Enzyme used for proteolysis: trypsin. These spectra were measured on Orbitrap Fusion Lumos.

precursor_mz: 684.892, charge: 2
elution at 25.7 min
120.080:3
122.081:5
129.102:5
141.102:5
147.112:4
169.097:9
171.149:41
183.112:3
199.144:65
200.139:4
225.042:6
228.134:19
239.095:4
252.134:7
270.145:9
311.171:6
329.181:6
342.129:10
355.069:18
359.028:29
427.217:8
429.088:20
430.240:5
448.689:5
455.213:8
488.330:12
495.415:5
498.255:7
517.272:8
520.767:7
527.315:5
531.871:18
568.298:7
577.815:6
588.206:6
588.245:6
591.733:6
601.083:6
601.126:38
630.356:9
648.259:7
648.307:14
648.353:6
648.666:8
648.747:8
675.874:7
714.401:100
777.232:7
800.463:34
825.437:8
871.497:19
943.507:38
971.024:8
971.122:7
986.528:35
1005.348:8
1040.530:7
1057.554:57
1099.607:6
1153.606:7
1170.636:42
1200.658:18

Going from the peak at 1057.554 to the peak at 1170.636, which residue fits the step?
A residue mass of 113.084, that of leucine or isoleucine (L/I), matches the observed gap of 113.082.

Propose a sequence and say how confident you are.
{"VVINTQPEDIIK": "99%"}

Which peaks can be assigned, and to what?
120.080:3 unassigned
122.081:5 unassigned
129.102:5 y1-H2O
141.102:5 unassigned
147.112:4 y1
169.097:9 unassigned
171.149:41 a2
183.112:3 unassigned
199.144:65 b2
200.139:4 IN-CO internal
225.042:6 unassigned
228.134:19 IN internal
239.095:4 unassigned
252.134:7 unassigned
270.145:9 unassigned
311.171:6 INT-H2O internal
329.181:6 INT internal
342.129:10 PED internal
355.069:18 unassigned
359.028:29 unassigned
427.217:8 unassigned
429.088:20 unassigned
430.240:5 unassigned
448.689:5 unassigned
455.213:8 PEDI internal
488.330:12 unassigned
495.415:5 unassigned
498.255:7 unassigned
517.272:8 unassigned
520.767:7 y9-NH3++
527.315:5 b5
531.871:18 unassigned
568.298:7 PEDII internal
577.815:6 unassigned
588.206:6 unassigned
588.245:6 unassigned
591.733:6 unassigned
601.083:6 unassigned
601.126:38 unassigned
630.356:9 unassigned
648.259:7 unassigned
648.307:14 unassigned
648.353:6 unassigned
648.666:8 unassigned
648.747:8 unassigned
675.874:7 unassigned
714.401:100 y6
777.232:7 unassigned
800.463:34 unassigned
825.437:8 y7-NH3
871.497:19 unassigned
943.507:38 y8
971.024:8 unassigned
971.122:7 unassigned
986.528:35 unassigned
1005.348:8 unassigned
1040.530:7 y9-NH3
1057.554:57 y9
1099.607:6 unassigned
1153.606:7 y10-NH3
1170.636:42 y10
1200.658:18 unassigned

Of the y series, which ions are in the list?
y1, y6, y8, y9 and y10.

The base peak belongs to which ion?
At m/z 714.401: y6, corresponding to the last 6 residues (PEDIIK), charge 1+.

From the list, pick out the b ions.
b2 and b5.

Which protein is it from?
Dynein heavy chain (SS50377_12114, V6LU11), residues 220 to 231.